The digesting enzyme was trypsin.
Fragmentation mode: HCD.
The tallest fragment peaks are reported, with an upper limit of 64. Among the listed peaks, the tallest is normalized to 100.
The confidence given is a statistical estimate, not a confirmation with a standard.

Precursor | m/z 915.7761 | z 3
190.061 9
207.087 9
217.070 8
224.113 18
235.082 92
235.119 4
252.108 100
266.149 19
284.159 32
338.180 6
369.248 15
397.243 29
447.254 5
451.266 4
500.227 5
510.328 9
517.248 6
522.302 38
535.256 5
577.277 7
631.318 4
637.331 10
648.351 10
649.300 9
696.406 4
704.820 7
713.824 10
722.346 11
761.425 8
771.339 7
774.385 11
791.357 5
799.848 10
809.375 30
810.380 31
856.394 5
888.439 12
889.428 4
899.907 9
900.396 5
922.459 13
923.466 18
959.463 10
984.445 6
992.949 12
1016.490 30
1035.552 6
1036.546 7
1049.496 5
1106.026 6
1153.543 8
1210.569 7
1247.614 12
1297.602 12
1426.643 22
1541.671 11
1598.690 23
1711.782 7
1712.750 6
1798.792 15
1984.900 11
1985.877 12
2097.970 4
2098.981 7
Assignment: NHPSVIIWSLGN(deam)ESGHGANHDALYR [firm]
Modifications: deamidation on N12; Chemical formula: C120H177N37O38; Theoretical neutral mass: 2744.3055 Da; Mass error: +0.3 ppm; Bonds covered: 20 of 24; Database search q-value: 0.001; Precursor neutral mass: 2744.306 Da; Order not shown by the fragments: N1-H2, P3-V5, Y24-R25
Marked peaks:
338.180: y2
451.266: y3
522.302: y4
637.331: y5
774.385: y6
888.439: y7
959.463: y8
1016.490: y9
1153.543: y10
577.277: y10 2+
1210.569: y11
1297.602: y12
649.300: y12 2+
1426.643: y13
713.824: y13 2+
1541.671: y14
771.339: y14 2+
1598.690: y15
799.848: y15 2+
1711.782: y16
856.394: y16 2+
1798.792: y17
899.907: y17 2+
1984.900: y18
992.949: y18 2+
2097.970: y19
1049.496: y19 2+
1106.026: y20 2+
1247.614: y23 2+
252.108: b2
535.256: b5
648.351: b6
761.425: b7
500.227: y9-NH3 2+
704.820: y13-H2O 2+
984.445: y18-NH3 2+
235.082: b2-NH3
517.248: b5-H2O
631.318: b6-NH3
224.113: a2
235.119: HP internal
266.149: PSV-H2O internal
284.159: PSV internal
397.243: PSVI internal
510.328: PSVII internal
696.406: PSVIIW internal
2098.981: y19 13C